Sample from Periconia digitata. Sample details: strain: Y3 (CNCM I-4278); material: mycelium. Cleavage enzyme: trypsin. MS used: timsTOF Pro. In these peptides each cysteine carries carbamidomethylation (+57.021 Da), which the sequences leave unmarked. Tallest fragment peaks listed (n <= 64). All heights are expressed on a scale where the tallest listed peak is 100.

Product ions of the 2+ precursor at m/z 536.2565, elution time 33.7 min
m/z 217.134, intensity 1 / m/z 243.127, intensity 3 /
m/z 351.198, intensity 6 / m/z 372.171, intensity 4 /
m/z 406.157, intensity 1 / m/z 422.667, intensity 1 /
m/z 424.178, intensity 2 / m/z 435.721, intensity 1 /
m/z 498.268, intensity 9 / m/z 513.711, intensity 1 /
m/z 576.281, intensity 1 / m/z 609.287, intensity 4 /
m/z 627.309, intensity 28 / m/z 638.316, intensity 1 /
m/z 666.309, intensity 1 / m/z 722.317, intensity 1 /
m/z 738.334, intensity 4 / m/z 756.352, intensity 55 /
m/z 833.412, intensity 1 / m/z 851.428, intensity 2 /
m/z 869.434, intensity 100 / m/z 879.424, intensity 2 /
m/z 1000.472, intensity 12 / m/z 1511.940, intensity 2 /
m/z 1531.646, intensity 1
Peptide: AMLEEFFGK
Posterior probability: 99%
Runners-up: n/a
Modifications: none; Intensity explained: 90%; Bonds covered: 6 of 8; Species: Periconia digitata; Residues the ladder does not order: F7-K9
Annotation:
m/z 217.134, intensity 1, id unknown / m/z 243.127, intensity 3, id unknown /
m/z 351.198, intensity 6, id y3+ / m/z 372.171, intensity 4, id int. LEE /
m/z 406.157, intensity 1, id int. EEF / m/z 422.667, intensity 1, id unknown /
m/z 424.178, intensity 2, id unknown / m/z 435.721, intensity 1, id unknown /
m/z 498.268, intensity 9, id y4+ / m/z 513.711, intensity 1, id unknown /
m/z 576.281, intensity 1, id unknown / m/z 609.287, intensity 4, id unknown /
m/z 627.309, intensity 28, id y5+ / m/z 638.316, intensity 1, id unknown /
m/z 666.309, intensity 1, id unknown / m/z 722.317, intensity 1, id unknown /
m/z 738.334, intensity 4, id y6-H2O+ / m/z 756.352, intensity 55, id y6+ /
m/z 833.412, intensity 1, id unknown / m/z 851.428, intensity 2, id y7-H2O+ /
m/z 869.434, intensity 100, id y7+ / m/z 879.424, intensity 2, id unknown /
m/z 1000.472, intensity 12, id y8+ / m/z 1511.940, intensity 2, id unknown /
m/z 1531.646, intensity 1, id unknown